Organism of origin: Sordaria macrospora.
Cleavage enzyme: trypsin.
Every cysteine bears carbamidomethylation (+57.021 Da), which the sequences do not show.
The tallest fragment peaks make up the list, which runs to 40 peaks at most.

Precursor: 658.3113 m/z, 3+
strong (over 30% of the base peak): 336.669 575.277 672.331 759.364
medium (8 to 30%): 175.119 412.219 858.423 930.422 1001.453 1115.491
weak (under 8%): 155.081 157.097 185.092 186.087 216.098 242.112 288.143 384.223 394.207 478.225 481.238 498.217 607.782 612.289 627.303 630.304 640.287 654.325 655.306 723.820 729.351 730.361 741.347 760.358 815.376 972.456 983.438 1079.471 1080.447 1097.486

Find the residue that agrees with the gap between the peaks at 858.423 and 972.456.
A difference of 114.033 is observed; it matches asparagine (N), residue mass 114.043.

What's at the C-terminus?
Residue: arginine (R).

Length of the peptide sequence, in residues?
The peptide has 20 residues.

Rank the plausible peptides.
1. GPSGLSQSTDANVSPPSTDR [almost certain]

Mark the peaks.
155.081 = b2 | 157.097 = internal PS-CO | 175.119 = y1 | 185.092 = internal PS | 186.087 = internal AN | 216.098 = internal SQ | 242.112 = b3 | 288.143 = y5 2+ | 336.669 = y6 2+ | 384.223 = a5 | 394.207 = b5-H2O | 412.219 = b5 | 478.225 = y4 | 481.238 = b6-H2O | 498.217 = internal PPSTD | 575.277 = y5 | 627.303 = b7 | 630.304 = y12 2+ | 654.325 = y6-H2O | 655.306 = y6-NH3 | 672.331 = y6 | 741.347 = y7-H2O | 759.364 = y7 | 815.376 = b9 | 858.423 = y8 | 930.422 = b10 | 972.456 = y9 | 983.438 = b11-H2O | 1001.453 = b11 | 1097.486 = b12-H2O | 1115.491 = b12

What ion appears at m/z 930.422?
Ion b10 is the peak at m/z 930.422: the first 10 residues (GPSGLSQSTD), charge 1+.

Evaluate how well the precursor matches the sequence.
theoretical_mz=658.3117; error=-0.7 ppm.